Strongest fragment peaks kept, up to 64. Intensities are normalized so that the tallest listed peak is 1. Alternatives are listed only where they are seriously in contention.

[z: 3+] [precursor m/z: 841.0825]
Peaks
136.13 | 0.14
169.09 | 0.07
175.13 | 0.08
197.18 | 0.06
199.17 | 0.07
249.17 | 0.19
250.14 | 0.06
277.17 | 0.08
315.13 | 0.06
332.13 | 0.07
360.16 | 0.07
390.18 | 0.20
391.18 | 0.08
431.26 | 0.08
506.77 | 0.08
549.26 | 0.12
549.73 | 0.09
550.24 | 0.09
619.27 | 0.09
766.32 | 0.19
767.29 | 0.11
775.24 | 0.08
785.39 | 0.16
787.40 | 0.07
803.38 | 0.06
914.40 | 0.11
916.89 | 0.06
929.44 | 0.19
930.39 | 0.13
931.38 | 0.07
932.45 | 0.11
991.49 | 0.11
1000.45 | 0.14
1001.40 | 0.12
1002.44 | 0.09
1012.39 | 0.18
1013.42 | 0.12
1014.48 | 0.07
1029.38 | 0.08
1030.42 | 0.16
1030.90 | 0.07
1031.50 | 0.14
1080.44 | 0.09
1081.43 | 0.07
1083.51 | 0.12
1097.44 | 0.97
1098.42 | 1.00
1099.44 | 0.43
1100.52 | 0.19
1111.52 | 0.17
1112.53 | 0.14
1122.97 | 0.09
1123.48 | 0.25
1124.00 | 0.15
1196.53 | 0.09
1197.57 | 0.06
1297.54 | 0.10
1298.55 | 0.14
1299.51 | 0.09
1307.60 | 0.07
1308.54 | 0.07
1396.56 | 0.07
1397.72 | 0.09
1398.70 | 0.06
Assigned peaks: none
Leading candidate: unassigned
Measured neutral mass: 2520.226 Da

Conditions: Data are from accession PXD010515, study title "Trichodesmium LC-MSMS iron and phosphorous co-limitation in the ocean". The specimen is from Trichodesmium erythraeum IMS101. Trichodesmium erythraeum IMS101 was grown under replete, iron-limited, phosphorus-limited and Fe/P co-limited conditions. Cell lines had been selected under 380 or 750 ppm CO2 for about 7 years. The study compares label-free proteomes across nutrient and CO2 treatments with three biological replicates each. Sample details: strain: IMS101. The digesting enzyme was trypsin. Instrument = Orbitrap Fusion. The fragment scans are low resolution (about ±0.5 m/z).